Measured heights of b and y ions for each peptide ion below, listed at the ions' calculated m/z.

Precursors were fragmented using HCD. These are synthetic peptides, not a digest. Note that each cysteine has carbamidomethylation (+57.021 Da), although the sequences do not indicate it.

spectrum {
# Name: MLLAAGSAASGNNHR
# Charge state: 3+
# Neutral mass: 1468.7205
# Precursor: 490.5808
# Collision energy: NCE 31
1. [156.593:1] <y2^2>
2. [175.119:100] <y1>
3. [245.132:51] <b2>
4. [299.146:5] <y5^2>
5. [312.178:9] <y2>
6. [378.181:2] <y7^2>
7. [413.699:1] <y8^2>
8. [457.215:2] <y9^2>
9. [485.726:24] <y10^2>
10. [521.245:18] <y11^2>
11. [540.264:5] <y4>
12. [556.763:17] <y12^2>
13. [597.285:10] <y5>
14. [613.305:5] <y13^2>
15. [644.344:1] <b7>
16. [684.317:4] <y6>
17. [715.381:1] <b8>
18. [755.354:19] <y7>
19. [826.391:9] <y8>
20. [913.423:12] <y9>
21. [970.445:7] <y10>
22. [1112.519:2] <y12>
}

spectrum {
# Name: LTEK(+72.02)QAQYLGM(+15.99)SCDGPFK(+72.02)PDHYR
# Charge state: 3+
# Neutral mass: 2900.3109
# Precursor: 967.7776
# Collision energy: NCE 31
1. [175.119:41] <y1>
2. [215.139:22] <b2>
3. [338.182:13] <y2>
4. [344.164:28] <y5^2>
5. [444.222:12] <y6^2>
6. [475.241:30] <y3>
7. [517.756:1] <y7^2>
8. [517.761:1] <b8^2>
9. [544.298:8] <b4>
10. [566.283:7] <y8^2>
11. [590.268:10] <y4>
12. [594.793:16] <y9^2>
13. [652.307:1] <y10^2>
14. [672.356:7] <b5>
15. [687.321:100] <y5>
16. [743.393:1] <b6>
17. [871.452:6] <b7>
18. [887.437:8] <y6>
19. [1034.505:7] <y7>
20. [1034.515:7] <b8>
21. [1115.488:6] <y18^2>
22. [1131.558:24] <y8>
23. [1147.599:2] <b9>
24. [1179.518:2] <y19^2>
25. [1188.580:23] <y9>
26. [1303.607:7] <y10>
27. [1364.107:4] <b22^2>
}

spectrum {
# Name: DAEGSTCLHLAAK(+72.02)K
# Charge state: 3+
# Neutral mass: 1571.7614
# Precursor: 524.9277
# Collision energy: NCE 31
1. [147.113:100] <y1>
2. [187.071:85] <b2>
3. [347.229:32] <y2>
4. [370.227:6] <y6^2>
5. [373.135:4] <b4>
6. [418.266:20] <y3>
7. [426.769:8] <y7^2>
8. [489.303:30] <y4>
9. [506.784:2] <y8^2>
10. [602.387:24] <y5>
11. [629.335:30] <y11^2>
12. [739.446:31] <y6>
13. [852.530:1] <y7>
14. [1257.662:1] <y11>
}

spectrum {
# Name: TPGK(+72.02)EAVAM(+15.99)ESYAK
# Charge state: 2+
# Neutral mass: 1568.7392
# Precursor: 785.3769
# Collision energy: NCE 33
1. [147.113:51] <y1>
2. [199.108:49] <b2>
3. [218.150:71] <y2>
4. [256.129:24] <b3>
5. [378.200:2] <b7^2>
6. [381.213:41] <y3>
7. [413.719:7] <b8^2>
8. [456.245:85] <b4>
9. [457.718:3] <y8^2>
10. [468.245:64] <y4>
11. [487.237:12] <b9^2>
12. [551.758:3] <b10^2>
13. [585.288:42] <b5>
14. [595.274:10] <b11^2>
15. [597.288:39] <y5>
16. [656.325:25] <b6>
17. [657.816:4] <y11^2>
18. [686.327:4] <y12^2>
19. [734.853:80] <y13^2>
20. [744.323:23] <y6>
21. [755.393:37] <b7>
22. [815.360:99] <y7>
23. [826.430:30] <b8>
24. [914.429:57] <y8>
25. [973.466:10] <b9>
26. [985.466:83] <y9>
27. [1102.509:7] <b10>
28. [1114.509:100] <y10>
29. [1189.541:37] <b11>
30. [1314.625:12] <y11>
31. [1371.646:53] <y12>
}

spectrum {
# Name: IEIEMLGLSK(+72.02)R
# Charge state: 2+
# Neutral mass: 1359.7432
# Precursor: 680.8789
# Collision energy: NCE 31
1. [175.119:36] <y1>
2. [243.134:100] <b2>
3. [356.218:16] <b3>
4. [462.267:13] <y3>
5. [575.351:21] <y4>
6. [624.337:8] <y10^2>
7. [632.373:53] <y5>
8. [745.457:43] <y6>
9. [786.407:2] <b7>
10. [876.497:38] <y7>
11. [1005.540:33] <y8>
12. [1118.624:37] <y9>
13. [1247.666:3] <y10>
}

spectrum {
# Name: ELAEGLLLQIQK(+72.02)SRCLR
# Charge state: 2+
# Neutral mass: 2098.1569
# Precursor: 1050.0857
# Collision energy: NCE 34
1. [175.119:100] <y1>
2. [243.134:80] <b2>
3. [288.203:16] <y2>
4. [314.171:83] <b3>
5. [443.214:35] <b4>
6. [448.234:17] <y3>
7. [500.235:22] <b5>
8. [613.319:11] <b6>
9. [826.473:21] <b14^2>
10. [1651.938:14] <b14>
}

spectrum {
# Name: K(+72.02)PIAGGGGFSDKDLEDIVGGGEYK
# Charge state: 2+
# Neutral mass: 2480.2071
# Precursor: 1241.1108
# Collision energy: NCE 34
1. [147.113:11] <y1>
2. [298.176:100] <b2>
3. [411.260:48] <b3>
4. [539.319:28] <b5>
5. [944.484:7] <b10>
6. [1928.960:21] <b19>
}

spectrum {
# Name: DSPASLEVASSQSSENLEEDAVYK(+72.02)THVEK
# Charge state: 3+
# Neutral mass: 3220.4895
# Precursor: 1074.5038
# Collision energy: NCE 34
1. [147.113:14] <y1>
2. [276.155:12] <y2>
3. [300.119:19] <b3>
4. [371.156:23] <b4>
5. [375.224:16] <y3>
6. [458.188:14] <b5>
7. [488.759:7] <y7^2>
8. [512.283:38] <y4>
9. [538.293:8] <y8^2>
10. [571.272:12] <b6>
11. [613.330:62] <y5>
12. [700.315:22] <b7>
13. [799.383:14] <b8>
14. [813.446:48] <y6>
15. [870.420:11] <b9>
16. [976.510:87] <y7>
17. [1075.578:100] <y8>
18. [1146.615:36] <y9>
19. [1176.546:12] <y20^2>
20. [1212.064:15] <y21^2>
21. [1261.642:41] <y10>
22. [1390.685:34] <y11>
23. [1519.728:37] <y12>
24. [1632.812:22] <y13>
25. [1746.854:11] <y14>
}

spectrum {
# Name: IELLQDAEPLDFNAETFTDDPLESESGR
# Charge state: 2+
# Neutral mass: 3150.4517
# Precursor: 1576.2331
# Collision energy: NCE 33
1. [243.134:46] <b2>
2. [319.172:9] <y3>
3. [356.218:42] <b3>
4. [535.247:27] <y5>
5. [874.427:100] <y8>
6. [989.453:14] <y9>
7. [1205.528:12] <y11>
8. [1453.644:12] <y13>
}

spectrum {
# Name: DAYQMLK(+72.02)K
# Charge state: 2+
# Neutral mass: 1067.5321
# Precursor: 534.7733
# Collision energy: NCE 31
1. [147.113:85] <y1>
2. [187.071:99] <b2>
3. [347.229:67] <y2>
4. [350.135:23] <b3>
5. [441.741:13] <y6^2>
6. [460.313:48] <y3>
7. [477.260:2] <y7^2>
8. [478.193:14] <b4>
9. [591.353:100] <y4>
10. [609.234:7] <b5>
11. [719.412:68] <y5>
12. [882.475:58] <y6>
13. [922.434:6] <b7>
}

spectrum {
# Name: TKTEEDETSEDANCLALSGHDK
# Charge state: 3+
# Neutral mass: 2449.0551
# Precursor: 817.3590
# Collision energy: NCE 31
1. [147.113:53] <y1>
2. [200.103:15] <y3^2>
3. [230.150:18] <b2>
4. [262.140:42] <y2>
5. [331.198:5] <b3>
6. [364.190:7] <y7^2>
7. [399.199:8] <y3>
8. [417.180:1] <b7^2>
9. [456.220:22] <y4>
10. [467.704:1] <b8^2>
11. [500.748:7] <y9^2>
12. [511.220:3] <b9^2>
13. [543.252:53] <y5>
14. [557.769:10] <y10^2>
15. [575.741:1] <b10^2>
16. [589.283:3] <b5>
17. [633.254:4] <b11^2>
18. [650.801:1] <y12^2>
19. [656.336:35] <y6>
20. [668.773:1] <b12^2>
21. [704.310:11] <b6>
22. [725.794:11] <b13^2>
23. [727.373:100] <y7>
24. [758.838:2] <y14^2>
25. [805.810:12] <b14^2>
26. [809.362:5] <y15^2>
27. [833.352:8] <b7>
28. [840.457:28] <y8>
29. [862.352:9] <b15^2>
30. [873.884:1] <y16^2>
31. [897.870:4] <b16^2>
32. [934.400:12] <b8>
33. [1000.488:18] <y9>
34. [1021.432:10] <b9>
35. [1060.440:2] <y19^2>
36. [1094.969:4] <b20^2>
37. [1110.964:1] <y20^2>
38. [1114.531:9] <y10>
39. [1150.475:2] <b10>
40. [1185.568:3] <y11>
41. [1265.502:6] <b11>
42. [1300.595:6] <y12>
43. [1336.539:4] <b12>
44. [1450.582:2] <b13>
45. [1516.670:2] <y14>
46. [1610.612:2] <b14>
47. [1861.787:1] <y17>
}

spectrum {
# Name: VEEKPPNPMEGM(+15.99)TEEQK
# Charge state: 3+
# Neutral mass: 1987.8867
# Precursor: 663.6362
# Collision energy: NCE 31
1. [138.089:3] <y2^2>
2. [147.113:31] <y1>
3. [229.118:100] <b2>
4. [267.132:1] <y4^2>
5. [275.171:7] <y2>
6. [340.684:5] <b6^2>
7. [358.161:20] <b3>
8. [391.173:1] <y6^2>
9. [397.706:3] <b7^2>
10. [404.214:5] <y3>
11. [419.684:3] <y7^2>
12. [446.232:5] <b8^2>
13. [486.256:6] <b4>
14. [511.752:2] <b9^2>
15. [533.257:13] <y4>
16. [576.274:4] <b10^2>
17. [583.309:17] <b5>
18. [598.252:30] <y10^2>
19. [634.304:20] <y5>
20. [655.274:1] <y11^2>
21. [678.302:4] <b12^2>
22. [728.826:8] <b13^2>
23. [752.326:88] <y13^2>
24. [781.340:13] <y6>
25. [793.347:9] <b14^2>
26. [794.404:55] <b7>
27. [816.374:26] <y14^2>
28. [838.361:20] <y7>
29. [880.895:12] <y15^2>
30. [921.898:8] <b16^2>
31. [945.416:18] <y16^2>
32. [967.404:43] <y8>
33. [1098.444:10] <y9>
34. [1151.540:3] <b10>
35. [1195.497:12] <y10>
36. [1309.540:2] <y11>
37. [1406.593:5] <y12>
}